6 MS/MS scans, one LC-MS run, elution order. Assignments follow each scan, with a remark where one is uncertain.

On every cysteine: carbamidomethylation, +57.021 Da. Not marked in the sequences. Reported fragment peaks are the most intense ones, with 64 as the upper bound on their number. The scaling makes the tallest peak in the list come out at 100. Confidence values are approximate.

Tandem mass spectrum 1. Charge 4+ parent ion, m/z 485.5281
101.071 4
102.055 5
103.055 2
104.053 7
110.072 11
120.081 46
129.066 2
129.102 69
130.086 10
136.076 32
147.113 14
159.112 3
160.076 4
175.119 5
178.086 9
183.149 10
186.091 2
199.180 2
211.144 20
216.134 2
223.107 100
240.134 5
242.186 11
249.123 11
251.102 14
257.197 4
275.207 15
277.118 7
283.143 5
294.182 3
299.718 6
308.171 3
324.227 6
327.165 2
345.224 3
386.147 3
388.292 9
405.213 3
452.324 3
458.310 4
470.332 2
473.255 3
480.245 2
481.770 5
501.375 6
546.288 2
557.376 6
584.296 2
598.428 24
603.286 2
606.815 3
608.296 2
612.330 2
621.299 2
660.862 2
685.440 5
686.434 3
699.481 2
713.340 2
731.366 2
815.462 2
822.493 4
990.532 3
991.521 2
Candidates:
1. SYFEKSKEQLTPLIKK (0.90)
Monoisotopic mass: 1938.0826 Da
Ion assignments:
* 223.107 = a(2)
* 129.102 = y(1)-H2O
* 120.081 = immonium F
* 136.076 = immonium Y
* 598.428 = y(5)
* 211.144 = int PL
* 275.207 = y(2)
* 147.113 = y(1)
* 251.102 = b(2)
* 242.186 = int IK
* 249.123 = int FE-CO
* 183.149 = int PL-CO
* 130.086 = y(1)-NH3
* 388.292 = y(3)
* 277.118 = int FE
* 324.227 = int PLI
* 501.375 = y(4)
* 299.718 = y(5)^2+
* 102.055 = immonium E
* 257.197 = y(2)-H2O
* 101.071 = immonium Q
* 405.213 = int FEK
* 452.324 = int PLIK
* 216.134 = int KS
* 699.481 = y(6)
* 480.245 = b(12)^3+

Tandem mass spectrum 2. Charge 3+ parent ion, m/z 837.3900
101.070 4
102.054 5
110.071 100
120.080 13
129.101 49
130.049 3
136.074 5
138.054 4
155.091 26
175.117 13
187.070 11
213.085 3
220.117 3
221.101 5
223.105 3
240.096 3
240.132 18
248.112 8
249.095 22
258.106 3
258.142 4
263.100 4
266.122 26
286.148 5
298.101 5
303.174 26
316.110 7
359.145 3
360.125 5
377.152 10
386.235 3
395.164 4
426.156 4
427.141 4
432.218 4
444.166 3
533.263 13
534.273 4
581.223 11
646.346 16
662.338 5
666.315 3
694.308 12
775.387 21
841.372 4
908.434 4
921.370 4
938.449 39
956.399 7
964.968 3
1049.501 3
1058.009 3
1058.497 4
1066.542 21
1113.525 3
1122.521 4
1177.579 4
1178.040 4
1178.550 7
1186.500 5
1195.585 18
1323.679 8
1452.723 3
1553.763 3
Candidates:
1. HQEGEIFDTEKEKYEITEQR picked at isotope +1 (0.90)
Monoisotopic mass: 2508.1769 Da
Ion assignments:
* 110.071 = immonium H
* 938.449 = y(7)
* 266.122 = b(2)
* 303.174 = y(2)
* 249.095 = b(2)-NH3
* 775.387 = y(6)
* 1066.542 = y(8)
* 240.132 = int EK-H2O
* 1195.585 = y(9)
* 646.346 = y(5)
* 175.117 = y(1)
* 120.080 = immonium F
* 533.263 = y(4)
* 694.308 = b(6)
* 187.070 = int EG
* 581.223 = b(5)
* 377.152 = b(3)-H2O
* 1323.679 = y(10)
* 248.112 = b(2)-H2O
* 956.399 = b(8)
* 1178.550 = y(9)-NH3
* 316.110 = int EGE
* 102.054 = immonium E
* 298.101 = int EGE-H2O
* 136.074 = immonium Y
* 662.338 = y(10)^2+
* 286.148 = y(2)-NH3
* 1186.500 = b(10)
* 1122.521 = y(18)^2+
* 395.164 = b(3)
* 1178.040 = y(19)-NH3^2+
* 1177.579 = y(9)-H2O
* 101.070 = immonium Q
* 432.218 = y(3)
* 263.100 = int FD
* 908.434 = y(14)^2+
* 841.372 = b(7)
* 258.142 = int EK
* 258.106 = int QE
* 1049.501 = y(17)-NH3^2+
* 666.315 = a(6)
* 1058.009 = y(17)^2+
* 240.096 = int QE-H2O
* 1113.525 = y(18)-H2O^2+
* 1452.723 = y(11)
* 1553.763 = y(12)
* 964.968 = y(15)^2+
* 444.166 = int QEGE
* 386.235 = int KEK

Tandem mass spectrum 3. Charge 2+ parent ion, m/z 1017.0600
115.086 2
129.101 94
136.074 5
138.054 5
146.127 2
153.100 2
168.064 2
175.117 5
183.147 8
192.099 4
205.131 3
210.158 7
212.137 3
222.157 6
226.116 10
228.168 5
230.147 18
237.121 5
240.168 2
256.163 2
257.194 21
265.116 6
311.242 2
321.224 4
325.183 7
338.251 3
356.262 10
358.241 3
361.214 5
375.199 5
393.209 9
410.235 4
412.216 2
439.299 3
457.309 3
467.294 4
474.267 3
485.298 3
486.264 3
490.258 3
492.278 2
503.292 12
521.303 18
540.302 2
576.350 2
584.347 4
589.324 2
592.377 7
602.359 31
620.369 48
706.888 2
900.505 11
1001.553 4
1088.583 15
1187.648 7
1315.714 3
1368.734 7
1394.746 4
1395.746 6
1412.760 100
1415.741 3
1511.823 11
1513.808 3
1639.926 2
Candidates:
1. YTKKVPQVSTPTLVEVSR picked at isotope +1 (0.90)
Monoisotopic mass: 2031.1364 Da
Ion assignments:
* 1412.760 = y(13)
* 620.369 = b(5)
* 602.359 = b(5)-H2O
* 257.194 = int KK
* 521.303 = b(4)
* 230.147 = int TK
* 1088.583 = y(10)
* 503.292 = b(4)-H2O
* 900.505 = y(8)
* 1511.823 = y(14)
* 356.262 = int KKV
* 226.116 = int PQ
* 393.209 = b(3)
* 1187.648 = y(11)
* 325.183 = int VPQ
* 592.377 = a(5)
* 1395.746 = y(13)-NH3
* 265.116 = b(2)
* 361.214 = y(3)
* 237.121 = a(2)
* 136.074 = immonium Y
* 175.117 = y(1)
* 228.168 = int KV
* 375.199 = b(3)-H2O
* 1001.553 = y(9)
* 1394.746 = y(13)-H2O
* 212.137 = int TK-H2O
* 358.241 = int TKK
* 457.309 = int TKKV
* 490.258 = y(4)
* 1315.714 = y(12)
* 706.888 = y(13)^2+
* 589.324 = y(5)
* 492.278 = y(9)-H2O^2+
* 1639.926 = y(15)
* 412.216 = int PQVS

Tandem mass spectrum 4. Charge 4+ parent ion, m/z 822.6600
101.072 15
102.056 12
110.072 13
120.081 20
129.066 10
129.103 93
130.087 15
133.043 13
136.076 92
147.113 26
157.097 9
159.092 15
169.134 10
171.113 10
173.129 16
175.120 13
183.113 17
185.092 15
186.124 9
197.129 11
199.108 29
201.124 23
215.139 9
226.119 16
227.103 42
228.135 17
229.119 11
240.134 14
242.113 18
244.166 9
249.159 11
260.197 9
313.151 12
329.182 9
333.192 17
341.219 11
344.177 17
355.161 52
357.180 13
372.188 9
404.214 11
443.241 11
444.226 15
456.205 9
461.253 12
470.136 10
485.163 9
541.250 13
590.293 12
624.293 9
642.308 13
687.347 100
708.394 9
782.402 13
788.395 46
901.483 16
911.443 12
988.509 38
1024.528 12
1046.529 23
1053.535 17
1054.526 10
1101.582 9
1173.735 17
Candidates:
1. AGVETTTPSKQSNNKYAASSYLSLTPEQWK picked at isotope +1 (0.45)
2. AGVETTTPSKQSNN[+0.9840]KYAASSYLSLTPEQWK (0.15)
3. AGVETTTPSKQSN[+0.9840]NKYAASSYLSLTPEQWK (0.15)
4. AGVETTTPSKQ[+0.9840]SNNKYAASSYLSLTPEQWK (0.10)
Ion assignments (top candidate):
* 687.347 = y(5)
* 129.103 = y(1)-H2O
* 136.076 = immonium Y
* 355.161 = int PEQ
* 788.395 = y(6)
* 227.103 = int PE
* 988.509 = y(8)
* 199.108 = int TP
* 147.113 = y(1)
* 201.124 = int LS
* 228.135 = b(3)
* 1053.535 = y(28)^3+
* 183.113 = int LS-H2O
* 344.177 = y(5)^2+
* 333.192 = y(2)
* 901.483 = y(7)
* 173.129 = int LS-CO
* 444.226 = y(3)-NH3
* 159.092 = immonium W
* 130.087 = y(1)-NH3
* 101.072 = a(2)
* 185.092 = int PS
* 642.308 = b(7)-H2O
* 357.180 = b(4)
* 590.293 = y(4)
* 102.056 = immonium E
* 461.253 = y(3)
* 443.241 = y(3)-H2O
* 197.129 = int LT-H2O
* 229.119 = int VE
* 171.113 = int TP-CO
* 129.066 = b(2)
* 215.139 = int LT
* 329.182 = a(4)
* 157.097 = int GV

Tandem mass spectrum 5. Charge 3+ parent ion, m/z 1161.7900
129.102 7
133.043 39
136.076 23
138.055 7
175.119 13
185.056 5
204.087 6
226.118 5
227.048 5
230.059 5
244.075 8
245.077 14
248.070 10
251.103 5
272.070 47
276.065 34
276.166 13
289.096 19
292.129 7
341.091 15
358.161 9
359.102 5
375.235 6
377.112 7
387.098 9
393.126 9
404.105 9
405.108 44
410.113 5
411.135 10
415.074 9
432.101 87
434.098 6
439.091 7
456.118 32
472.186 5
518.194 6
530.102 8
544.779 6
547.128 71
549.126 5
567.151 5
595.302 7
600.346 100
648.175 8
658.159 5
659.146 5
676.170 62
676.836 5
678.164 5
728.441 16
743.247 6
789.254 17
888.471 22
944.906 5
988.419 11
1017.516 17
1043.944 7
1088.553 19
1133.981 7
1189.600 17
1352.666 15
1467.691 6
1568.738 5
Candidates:
1. CQCDELCSYYQSCCTDYTAECKPQVTR picked at isotope +1 (0.90)
Monoisotopic mass: 3481.3448 Da
Ion assignments:
* 600.346 = y(5)
* 432.101 = b(3)-NH3
* 547.128 = b(4)-NH3
* 676.170 = b(5)-NH3
* 272.070 = b(2)-NH3
* 405.108 = int CDE
* 133.043 = a(1)
* 276.065 = int CD
* 136.076 = immonium Y
* 888.471 = y(7)
* 1088.553 = y(9)
* 289.096 = b(2)
* 1189.600 = y(10)
* 1017.516 = y(8)
* 789.254 = b(6)-NH3
* 728.441 = y(6)
* 1352.666 = y(11)
* 245.077 = int DE
* 276.166 = y(2)
* 175.119 = y(1)
* 988.419 = y(16)^2+
* 248.070 = int CS
* 411.135 = int CSY
* 393.126 = int CSY-H2O
* 358.161 = int DEL
* 387.098 = int CDE-H2O
* 595.302 = y(10)^2+
* 377.112 = int CTD
* 1133.981 = y(18)^2+
* 292.129 = int YQ
* 1043.944 = y(17)-NH3^2+
* 375.235 = y(3)
* 1467.691 = y(12)
* 518.194 = int CDEL
* 544.779 = y(9)^2+
* 359.102 = int CTD-H2O
* 230.059 = int CS-H2O
* 1568.738 = y(13)
* 226.118 = int PQ
* 676.836 = y(11)^2+
* 944.906 = y(15)^2+
* 251.103 = int SY

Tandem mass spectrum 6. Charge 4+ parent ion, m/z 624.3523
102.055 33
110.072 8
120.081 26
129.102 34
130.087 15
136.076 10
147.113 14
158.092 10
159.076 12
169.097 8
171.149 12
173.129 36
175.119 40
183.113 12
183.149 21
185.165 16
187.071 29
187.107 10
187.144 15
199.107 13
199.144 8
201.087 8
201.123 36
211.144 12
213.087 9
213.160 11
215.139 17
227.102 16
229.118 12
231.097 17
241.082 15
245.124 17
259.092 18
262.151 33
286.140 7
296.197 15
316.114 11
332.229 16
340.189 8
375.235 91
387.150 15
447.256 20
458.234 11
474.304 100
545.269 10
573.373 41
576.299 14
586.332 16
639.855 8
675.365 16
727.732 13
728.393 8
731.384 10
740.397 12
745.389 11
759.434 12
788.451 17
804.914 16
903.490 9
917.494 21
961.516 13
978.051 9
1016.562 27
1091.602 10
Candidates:
1. ISLPESLKRIPIEDGSGEVVLSR (0.90)
Monoisotopic mass: 2493.3803 Da
Ion assignments:
* 474.304 = y(4)
* 375.235 = y(3)
* 573.373 = y(5)
* 175.119 = y(1)
* 201.123 = b(2)
* 173.129 = a(2)
* 262.151 = y(2)
* 102.055 = immonium E
* 187.071 = int GE
* 183.149 = int LP-CO
* 245.124 = y(2)-NH3
* 185.165 = int VL-CO
* 227.102 = int PE
* 296.197 = b(3)-H2O
* 961.516 = b(18)^2+
* 727.732 = y(20)^3+
* 199.107 = int PE-CO
* 171.149 = int VV-CO
* 759.434 = y(7)
* 211.144 = int LP
* 183.113 = b(2)-H2O
* 229.118 = int EV
* 159.076 = int GE-CO
* 213.160 = int VL
* 158.092 = y(1)-NH3
* 903.490 = y(9)
* 978.051 = y(18)^2+
* 199.144 = int VV
* 340.189 = int LPE
* 286.140 = int GEV

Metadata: Sample: Homo sapiens. enzyme=trypsin. These are HCD spectra.